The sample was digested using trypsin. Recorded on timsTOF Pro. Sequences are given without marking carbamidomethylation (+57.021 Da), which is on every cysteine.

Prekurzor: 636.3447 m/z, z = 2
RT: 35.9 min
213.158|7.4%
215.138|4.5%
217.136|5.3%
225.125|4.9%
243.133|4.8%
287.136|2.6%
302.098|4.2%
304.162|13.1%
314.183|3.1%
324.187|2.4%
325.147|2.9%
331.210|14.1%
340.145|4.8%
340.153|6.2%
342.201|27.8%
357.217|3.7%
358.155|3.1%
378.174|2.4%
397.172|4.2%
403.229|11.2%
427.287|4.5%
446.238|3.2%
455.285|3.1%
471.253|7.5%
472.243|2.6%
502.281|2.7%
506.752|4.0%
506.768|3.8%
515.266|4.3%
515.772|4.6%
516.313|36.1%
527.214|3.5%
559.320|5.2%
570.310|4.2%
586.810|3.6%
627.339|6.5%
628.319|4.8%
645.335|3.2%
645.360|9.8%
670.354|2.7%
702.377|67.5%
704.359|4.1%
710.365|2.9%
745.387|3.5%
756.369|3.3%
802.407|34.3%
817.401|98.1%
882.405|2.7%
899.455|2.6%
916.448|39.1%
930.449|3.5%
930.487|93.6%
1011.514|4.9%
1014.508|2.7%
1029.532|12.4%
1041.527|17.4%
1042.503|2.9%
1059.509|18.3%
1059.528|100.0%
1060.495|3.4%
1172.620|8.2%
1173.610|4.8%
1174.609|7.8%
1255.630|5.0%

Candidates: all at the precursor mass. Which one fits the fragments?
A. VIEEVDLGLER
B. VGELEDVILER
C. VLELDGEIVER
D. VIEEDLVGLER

C: VLELDGEIVER. Totals of matched b and y ions: 10 for A, 3 for B, 16 for C and 8 for D.

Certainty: 99%
Fragment assignments:
1059.528,y9
817.401,y7
930.487,y8
702.377,y6
516.313,y4
342.201,b3
1041.527,y9-H2O
304.162,y2
403.229,y3
645.360,y5
1172.620,y10
213.158,b2
627.339,b6
225.125,internal LE-H2O
628.319,y5-NH3
243.133,internal LE
215.138,internal LE-CO
427.287,a4
570.310,b5
302.098,internal DGE
586.810,y10^2+
756.369,b7
455.285,b4
1042.503,y9-NH3
287.136,y2-NH3
324.187,b3-H2O